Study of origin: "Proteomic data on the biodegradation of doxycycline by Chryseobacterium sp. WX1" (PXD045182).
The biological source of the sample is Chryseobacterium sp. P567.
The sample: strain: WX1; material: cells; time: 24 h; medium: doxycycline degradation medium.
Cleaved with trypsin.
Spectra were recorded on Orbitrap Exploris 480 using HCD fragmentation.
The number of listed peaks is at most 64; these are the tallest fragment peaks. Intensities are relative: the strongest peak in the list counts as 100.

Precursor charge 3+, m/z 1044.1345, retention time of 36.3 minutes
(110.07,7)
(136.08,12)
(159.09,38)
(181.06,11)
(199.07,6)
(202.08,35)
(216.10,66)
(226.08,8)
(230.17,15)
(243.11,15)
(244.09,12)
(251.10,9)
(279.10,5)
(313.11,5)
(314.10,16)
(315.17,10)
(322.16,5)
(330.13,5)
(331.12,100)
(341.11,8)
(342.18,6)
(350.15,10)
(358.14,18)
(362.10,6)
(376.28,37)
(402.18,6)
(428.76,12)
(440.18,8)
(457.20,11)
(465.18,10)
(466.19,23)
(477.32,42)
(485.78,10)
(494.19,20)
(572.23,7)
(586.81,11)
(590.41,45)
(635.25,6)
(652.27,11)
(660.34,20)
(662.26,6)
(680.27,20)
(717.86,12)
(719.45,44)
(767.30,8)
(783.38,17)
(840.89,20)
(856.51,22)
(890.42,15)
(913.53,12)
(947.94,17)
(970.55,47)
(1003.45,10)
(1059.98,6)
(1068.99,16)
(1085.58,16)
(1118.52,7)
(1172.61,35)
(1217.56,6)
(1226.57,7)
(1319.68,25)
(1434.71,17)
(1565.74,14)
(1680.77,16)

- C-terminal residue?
  K, that is, lysine.

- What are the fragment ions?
  y1 +K(tmt) (376.28) | y2 +T (477.32) | y3 +L (590.41) | y4 +E (719.45) | y5 +H (856.51) | y5++ (428.76) | y6 +G (913.53) | y7 +G (970.55) | y7++ (485.78) | y8 +D (1085.58) | y9 +S (1172.61) | y9++ (586.81) | y10 +F (1319.68) | y10++ (660.34) | y11 +D (1434.71) | y11++ (717.86) | y12 +M (1565.74) | y12++ (783.38) | y13 +D (1680.77) | y13++ (840.89) | y14++ +V (890.42) | y15++ +D (947.94) | y17++ +NQ (1068.99) | y18++ +V (1118.52) | b2 +SQ (216.10) | b3 +D (331.12) | b4 +Y (494.19) | b5 +W (680.27) | b6 +S (767.30) | y16-NH3++ (1003.45) | y17-H2O++ (1059.98) | y20-NH3++ (1217.56) | b2-NH3 (199.07) | b3-H2O (313.11) | b3-NH3 (314.10) | b5-H2O (662.26) | a4 (466.19) | a5 (652.27) | internal NQ (243.11) | internal QD (244.09) | internal DY-CO (251.10) | internal DY (279.10) | internal SQV (315.17) | internal YW-CO (322.16) | internal DVD (330.13) | internal QVN (342.18) | internal YW (350.15) | internal NQD (358.14) | internal DMD (362.10) | internal WSQ (402.18) | internal VNQD (457.20) | internal DYW (465.18) | imm H (110.07) | imm Y (136.08) | imm W (159.09) | whole tag (230.17)

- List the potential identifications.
  SQDYWSQVNQDVDMDFSDGGHELTK(tmt)
Confidence in the match: 0.99
Competing matches: none found

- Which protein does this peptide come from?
  TetR/AcrR family transcriptional regulator (EU348_21140, A0A411DT59, Chryseobacterium indologenes), residues 69 to 93.

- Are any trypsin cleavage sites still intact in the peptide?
  Missed sites: 0.